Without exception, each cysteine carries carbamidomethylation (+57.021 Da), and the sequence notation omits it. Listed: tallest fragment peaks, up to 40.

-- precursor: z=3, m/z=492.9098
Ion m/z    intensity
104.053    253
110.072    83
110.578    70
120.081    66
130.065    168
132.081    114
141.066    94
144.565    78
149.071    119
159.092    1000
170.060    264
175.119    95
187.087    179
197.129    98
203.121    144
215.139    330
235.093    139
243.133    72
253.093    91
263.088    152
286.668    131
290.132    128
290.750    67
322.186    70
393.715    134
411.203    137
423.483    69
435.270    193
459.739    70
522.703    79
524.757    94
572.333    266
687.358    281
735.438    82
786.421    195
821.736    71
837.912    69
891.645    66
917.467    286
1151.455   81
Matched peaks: 175.12: y1+; 322.19: y2+; 435.27: y3+; 572.33: y4+; 286.67: y4++; 687.36: y5+; 786.42: y6+; 393.72: y6++; 917.47: y7+; 524.76: y8++; 243.13: b2+; 411.20: b3-H2O+; 215.14: a2+; 235.09: internal MM-CO; 253.09: internal DH; 263.09: internal MM; 104.05: M immonium; 110.07: H immonium; 120.08: F immonium; 159.09: W immonium
Putative IDs:
1. ELWMMVDHLFR	99%
Modifications: none
Chemical formula: C68H101N17O16S2
Precursor mass error: +1.5 ppm
Share of listed intensity explained: 66%
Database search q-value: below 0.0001
Measured neutral mass: 1475.708 Da

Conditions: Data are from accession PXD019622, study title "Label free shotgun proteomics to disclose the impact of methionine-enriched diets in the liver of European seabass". Sample source (organism): Dicentrarchus labrax. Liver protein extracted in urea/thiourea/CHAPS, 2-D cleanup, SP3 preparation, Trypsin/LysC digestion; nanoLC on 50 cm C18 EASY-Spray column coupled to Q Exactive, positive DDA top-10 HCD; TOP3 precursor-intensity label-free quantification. Sample conditions: material: liver; time: 85 days of feeding. Protein cleavage by trypsin. Instrument = Q Exactive.